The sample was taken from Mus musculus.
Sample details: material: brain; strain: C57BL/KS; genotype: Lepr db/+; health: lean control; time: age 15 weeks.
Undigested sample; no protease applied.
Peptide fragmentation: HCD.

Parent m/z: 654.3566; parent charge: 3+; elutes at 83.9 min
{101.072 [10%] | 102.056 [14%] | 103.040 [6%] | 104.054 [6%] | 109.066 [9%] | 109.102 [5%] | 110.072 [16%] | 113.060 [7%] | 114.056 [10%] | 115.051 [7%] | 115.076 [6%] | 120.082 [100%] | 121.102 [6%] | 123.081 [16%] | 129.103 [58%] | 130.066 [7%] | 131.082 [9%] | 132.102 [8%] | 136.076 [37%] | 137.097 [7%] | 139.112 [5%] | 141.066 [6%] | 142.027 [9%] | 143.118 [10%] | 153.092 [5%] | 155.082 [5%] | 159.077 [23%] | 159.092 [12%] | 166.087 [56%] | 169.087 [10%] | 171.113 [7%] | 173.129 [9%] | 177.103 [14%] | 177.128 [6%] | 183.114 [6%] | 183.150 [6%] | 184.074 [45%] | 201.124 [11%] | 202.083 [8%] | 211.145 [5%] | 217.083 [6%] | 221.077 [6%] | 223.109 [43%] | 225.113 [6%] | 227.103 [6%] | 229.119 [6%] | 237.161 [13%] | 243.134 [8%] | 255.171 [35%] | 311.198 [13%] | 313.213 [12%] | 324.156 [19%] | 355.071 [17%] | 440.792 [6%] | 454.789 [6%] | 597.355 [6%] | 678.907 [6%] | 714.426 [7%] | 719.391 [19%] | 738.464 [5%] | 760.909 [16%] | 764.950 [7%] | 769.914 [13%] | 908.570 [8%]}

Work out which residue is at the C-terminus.
F (phenylalanine).

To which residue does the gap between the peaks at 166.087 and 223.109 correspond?
Here the gap is 57.022, a match for glycine (G) with its residue mass of 57.021.

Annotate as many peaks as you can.
y1	166.087
y2	223.109
y3	324.156
b1	114.056
b7	738.464
b9	908.570
b9++	454.789
b12++	597.355
b14++	719.391
b15++	769.914
b15-H2O++	760.909
imm(E)	102.056
imm(F)	120.082

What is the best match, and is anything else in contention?
[+42.0106]-AGRGKLIAVIGDEDTVTGF
Confidence in the match: almost certain

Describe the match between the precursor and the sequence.
That is an error of +10.9 ppm, since the calculated m/z is 654.3495.